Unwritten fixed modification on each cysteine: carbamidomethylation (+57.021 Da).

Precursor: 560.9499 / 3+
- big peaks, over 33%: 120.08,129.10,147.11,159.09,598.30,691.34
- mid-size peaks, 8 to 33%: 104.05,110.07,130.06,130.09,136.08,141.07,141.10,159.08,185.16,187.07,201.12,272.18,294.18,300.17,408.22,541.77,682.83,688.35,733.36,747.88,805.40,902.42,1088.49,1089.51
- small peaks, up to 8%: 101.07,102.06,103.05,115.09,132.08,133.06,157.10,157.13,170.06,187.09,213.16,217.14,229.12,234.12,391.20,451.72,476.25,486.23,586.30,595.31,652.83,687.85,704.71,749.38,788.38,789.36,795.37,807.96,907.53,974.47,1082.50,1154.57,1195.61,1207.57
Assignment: ADIWLMRNSWNFK
Confidence: secure, 99%
Error: +2.2 ppm
Cleavages seen: 10 of 12
Measured neutral mass: 1679.828 Da
Stretches of unproven order: N8-W10
Annotated peaks:
147.11 → y(1)+
294.18 → y(2)+
408.22 → y(3)+
795.37 → y(6)+
476.25 → y(7)++
1082.50 → y(8)+
541.77 → y(8)++
1195.61 → y(9)+
598.30 → y(9)++
691.34 → y(10)++
747.88 → y(11)++
805.40 → y(12)++
187.07 → b(2)+
486.23 → b(4)+
129.10 → y(1)-H2O+
130.09 → y(1)-NH3+
391.20 → y(3)-NH3+
682.83 → y(10)-NH3++
159.08 → a(2)+
201.12 → internal DI-CO
229.12 → internal DI
272.18 → internal IW-CO
300.17 → internal IW
104.05 → immonium M
120.08 → immonium F
159.09 → immonium W

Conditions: Source species: Homo sapiens. Experimental condition: method: Q Exactive, LC-MS/MS. Digestion protease: trypsin. Fragmentation method: HCD.